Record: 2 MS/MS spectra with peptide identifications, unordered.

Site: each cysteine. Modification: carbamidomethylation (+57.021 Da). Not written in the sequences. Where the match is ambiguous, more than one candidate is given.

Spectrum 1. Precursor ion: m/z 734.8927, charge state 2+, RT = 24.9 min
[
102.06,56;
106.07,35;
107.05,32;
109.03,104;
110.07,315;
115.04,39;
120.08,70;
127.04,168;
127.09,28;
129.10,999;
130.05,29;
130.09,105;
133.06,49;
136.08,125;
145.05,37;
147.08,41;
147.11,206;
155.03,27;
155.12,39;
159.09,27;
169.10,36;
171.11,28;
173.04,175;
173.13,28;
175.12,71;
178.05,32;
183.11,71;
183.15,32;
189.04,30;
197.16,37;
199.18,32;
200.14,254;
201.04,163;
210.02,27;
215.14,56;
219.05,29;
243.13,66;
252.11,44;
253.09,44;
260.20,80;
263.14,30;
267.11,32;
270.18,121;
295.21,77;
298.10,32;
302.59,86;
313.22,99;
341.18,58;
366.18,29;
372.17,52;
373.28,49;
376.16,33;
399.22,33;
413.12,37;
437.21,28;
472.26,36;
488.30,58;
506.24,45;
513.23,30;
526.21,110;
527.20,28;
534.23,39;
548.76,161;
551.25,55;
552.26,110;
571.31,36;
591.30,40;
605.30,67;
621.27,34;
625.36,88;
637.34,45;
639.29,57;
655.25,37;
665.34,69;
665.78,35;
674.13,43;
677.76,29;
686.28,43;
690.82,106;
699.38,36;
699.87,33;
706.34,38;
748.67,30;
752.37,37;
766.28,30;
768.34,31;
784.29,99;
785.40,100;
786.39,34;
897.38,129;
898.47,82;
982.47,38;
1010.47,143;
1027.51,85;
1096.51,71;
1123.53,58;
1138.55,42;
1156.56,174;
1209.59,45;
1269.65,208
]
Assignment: AKLEELCHDLLK (prob. 0.99)
Theoretical neutral mass: 1467.7756 Da | Share of listed intensity explained: 50%
Peak identities: 102.06 -> E immonium; 110.07 -> H immonium; 129.10 -> y1-H2O; 130.09 -> y1-NH3; 147.11 -> y1; 183.11 -> b2-NH3; 200.14 -> b2; 260.20 -> y2; 295.21 -> b3-H2O; 313.22 -> b3; 366.18 -> internal HDL; 372.17 -> internal LEE; 373.28 -> y3; 413.12 -> internal CHD; 488.30 -> y4; 526.21 -> internal LCHD; 548.76 -> b9^2; 571.31 -> b5; 605.30 -> b10^2; 625.36 -> y5; 699.38 -> y11^2; 785.40 -> y6; 898.47 -> y7; 1027.51 -> y8; 1096.51 -> b9; 1138.55 -> y9-H2O; 1156.56 -> y9; 1209.59 -> b10; 1269.65 -> y10

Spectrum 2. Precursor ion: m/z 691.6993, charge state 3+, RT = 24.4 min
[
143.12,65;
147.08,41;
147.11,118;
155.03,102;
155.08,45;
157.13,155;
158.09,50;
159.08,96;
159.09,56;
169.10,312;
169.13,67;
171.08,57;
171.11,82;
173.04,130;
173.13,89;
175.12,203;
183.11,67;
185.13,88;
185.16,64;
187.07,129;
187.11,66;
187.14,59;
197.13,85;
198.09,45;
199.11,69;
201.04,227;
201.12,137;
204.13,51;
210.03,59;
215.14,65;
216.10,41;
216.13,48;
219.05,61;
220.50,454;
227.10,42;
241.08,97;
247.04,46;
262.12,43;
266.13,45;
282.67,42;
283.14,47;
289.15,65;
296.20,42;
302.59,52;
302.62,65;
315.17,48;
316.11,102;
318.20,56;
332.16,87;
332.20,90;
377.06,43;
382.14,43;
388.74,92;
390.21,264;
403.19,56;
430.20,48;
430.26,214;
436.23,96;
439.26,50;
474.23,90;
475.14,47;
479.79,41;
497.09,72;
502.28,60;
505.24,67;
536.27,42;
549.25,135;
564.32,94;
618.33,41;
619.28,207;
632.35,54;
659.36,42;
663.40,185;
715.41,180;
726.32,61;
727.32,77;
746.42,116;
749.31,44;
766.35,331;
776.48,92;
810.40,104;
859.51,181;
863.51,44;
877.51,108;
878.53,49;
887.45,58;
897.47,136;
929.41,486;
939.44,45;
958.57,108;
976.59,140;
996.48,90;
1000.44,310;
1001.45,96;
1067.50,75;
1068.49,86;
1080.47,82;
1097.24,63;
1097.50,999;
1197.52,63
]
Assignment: KVHQAVITVPAYFNDSQR (prob. 0.99)
Theoretical neutral mass: 2072.0803 Da | Share of listed intensity explained: 53%
Peak identities: 143.12 -> internal AV-CO; 158.09 -> y1-NH3; 169.10 -> internal PA; 169.13 -> internal VP-CO; 171.11 -> internal AV; 173.13 -> internal TV-CO; 175.12 -> y1; 183.11 -> internal TV-H2O; 187.14 -> internal IT-CO; 197.13 -> internal VP; 198.09 -> internal SQ-H2O; 201.12 -> internal TV; 215.14 -> internal IT; 216.10 -> internal SQ; 262.12 -> internal FN; 266.13 -> internal HQ; 282.67 -> b5^2; 332.16 -> internal PAY; 332.20 -> b6^2; 388.74 -> b7^2; 390.21 -> y3; 430.26 -> b8-H2O^2; 436.23 -> internal VHQA; 439.26 -> b8^2; 479.79 -> b9-H2O^2; 505.24 -> y4; 549.25 -> y9^2; 564.32 -> b5; 619.28 -> y5; 766.35 -> y6; 776.48 -> b7; 859.51 -> b8-H2O; 929.41 -> y7; 958.57 -> b9-H2O; 976.59 -> b9; 1000.44 -> y8; 1080.47 -> y9-NH3; 1097.50 -> y9

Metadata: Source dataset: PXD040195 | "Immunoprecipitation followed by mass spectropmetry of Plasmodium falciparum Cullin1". The specimen is from Plasmodium falciparum 3D7. Recorded for this sample: material: parasite lysate (asexual erythrocytic stages); genotype: PfCullin-1 GFP knock-in; treatment: GFP-Trap immunoprecipitation; time: asynchronous culture; medium: RPMI 1640-albumax with human erythrocytes; extract: GFP-Trap eluate, in-gel tryptic digest. Peptides were produced with trypsin as the protease. Spectra from Q Exactive HF, fragmentation method HCD.